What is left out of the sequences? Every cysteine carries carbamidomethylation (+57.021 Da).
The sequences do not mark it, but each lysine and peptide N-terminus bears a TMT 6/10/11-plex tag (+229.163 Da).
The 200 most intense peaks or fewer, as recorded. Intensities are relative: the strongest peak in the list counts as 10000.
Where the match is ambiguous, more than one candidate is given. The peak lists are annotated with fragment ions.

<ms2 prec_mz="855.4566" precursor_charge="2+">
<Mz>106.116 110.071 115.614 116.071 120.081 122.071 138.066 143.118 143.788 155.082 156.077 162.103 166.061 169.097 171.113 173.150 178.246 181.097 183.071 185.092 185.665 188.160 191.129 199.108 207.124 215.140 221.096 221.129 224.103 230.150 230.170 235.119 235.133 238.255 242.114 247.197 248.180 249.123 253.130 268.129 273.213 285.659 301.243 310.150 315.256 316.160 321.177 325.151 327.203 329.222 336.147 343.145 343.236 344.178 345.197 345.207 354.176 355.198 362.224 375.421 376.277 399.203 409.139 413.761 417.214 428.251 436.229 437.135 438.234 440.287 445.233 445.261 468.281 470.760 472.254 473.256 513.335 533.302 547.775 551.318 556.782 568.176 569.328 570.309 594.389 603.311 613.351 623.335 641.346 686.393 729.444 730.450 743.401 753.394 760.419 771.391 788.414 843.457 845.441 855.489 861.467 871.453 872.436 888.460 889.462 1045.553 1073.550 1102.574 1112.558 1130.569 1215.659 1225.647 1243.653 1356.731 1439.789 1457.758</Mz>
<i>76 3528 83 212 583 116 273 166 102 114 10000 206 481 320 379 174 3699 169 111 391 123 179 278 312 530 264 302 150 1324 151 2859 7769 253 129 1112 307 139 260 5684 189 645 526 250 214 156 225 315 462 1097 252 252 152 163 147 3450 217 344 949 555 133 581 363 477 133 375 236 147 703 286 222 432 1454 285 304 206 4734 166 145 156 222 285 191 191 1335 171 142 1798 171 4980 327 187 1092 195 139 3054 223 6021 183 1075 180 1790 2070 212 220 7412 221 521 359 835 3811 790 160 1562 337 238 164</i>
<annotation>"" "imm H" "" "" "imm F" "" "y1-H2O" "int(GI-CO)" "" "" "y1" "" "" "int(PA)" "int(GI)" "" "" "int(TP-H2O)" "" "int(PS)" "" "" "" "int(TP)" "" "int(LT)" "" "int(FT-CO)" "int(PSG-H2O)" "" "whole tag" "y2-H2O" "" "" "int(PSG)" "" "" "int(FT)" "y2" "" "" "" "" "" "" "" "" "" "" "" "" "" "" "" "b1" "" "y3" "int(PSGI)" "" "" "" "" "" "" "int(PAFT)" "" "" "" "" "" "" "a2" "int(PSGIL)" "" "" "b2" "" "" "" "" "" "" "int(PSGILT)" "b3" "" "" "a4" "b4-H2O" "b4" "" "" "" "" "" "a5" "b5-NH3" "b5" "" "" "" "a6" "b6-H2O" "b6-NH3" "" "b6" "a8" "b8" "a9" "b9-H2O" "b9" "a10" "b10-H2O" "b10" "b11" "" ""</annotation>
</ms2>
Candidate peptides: {"DQPAFTPSGILTPH": "99%"}
Modified residues: only the fixed ones
Formula: C75[13C]4H121N18[15N]O23
Monoisotopic mass: 1708.8987 Da
Precursor error: -0.0 ppm
Explained intensity: 78%
Cleavages seen: 12 of 13
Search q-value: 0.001
Protein: 5'-3' exoribonuclease 2 (XRN2, Q9H0D6)
Residues: 428-441
Species: Homo sapiens
Observed mass: 1708.899 Da
Termini: one end was not made by the enzyme
Stretches of unproven order: P7-S8

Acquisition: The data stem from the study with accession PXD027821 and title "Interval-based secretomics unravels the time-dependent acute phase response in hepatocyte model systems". Organism: Homo sapiens. Experimental condition: material: secretome (cell culture supernatant). Enzymatic digestion was performed using trypsin. Spectra were acquired on Q Exactive.